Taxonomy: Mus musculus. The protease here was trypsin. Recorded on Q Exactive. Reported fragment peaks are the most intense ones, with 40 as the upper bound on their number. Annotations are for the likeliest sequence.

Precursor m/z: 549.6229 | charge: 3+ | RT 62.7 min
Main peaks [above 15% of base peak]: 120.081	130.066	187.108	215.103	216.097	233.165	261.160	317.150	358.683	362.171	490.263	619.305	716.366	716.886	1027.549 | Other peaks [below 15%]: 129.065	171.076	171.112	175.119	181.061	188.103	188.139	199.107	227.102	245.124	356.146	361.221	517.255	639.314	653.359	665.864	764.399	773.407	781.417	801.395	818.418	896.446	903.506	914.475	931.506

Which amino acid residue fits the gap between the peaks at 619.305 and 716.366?
Here the gap is 97.061, a match for proline (P) with its residue mass of 97.053.

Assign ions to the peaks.
120.081: imm(F), 171.112: PT-CO internal, 175.119: y1, 187.108: VS internal, 188.103: a2, 199.107: PT internal, 216.097: b2, 227.102: PE internal, 245.124: y2-NH3, 317.150: b3, 356.146: PEE internal, 358.683: y6(2+), 361.221: y3, 490.263: y4, 619.305: y5, 665.864: y11(2+), 716.366: y6, 764.399: y13-H2O(2+), 773.407: y13(2+), 801.395: b7-NH3, 818.418: b7, 903.506: a8, 914.475: b8-NH3, 931.506: b8, 1027.549: y9

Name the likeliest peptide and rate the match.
{"TNTFRPTLPEEVSR": "99%"}

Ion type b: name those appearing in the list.
b2, b3, b7 and b8.

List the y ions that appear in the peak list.
y1, y3, y4, y5, y6, y9, y11 and y13.

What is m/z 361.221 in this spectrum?
For m/z 361.221, the assignment is y3: the last 3 residues (VSR), charge 1+.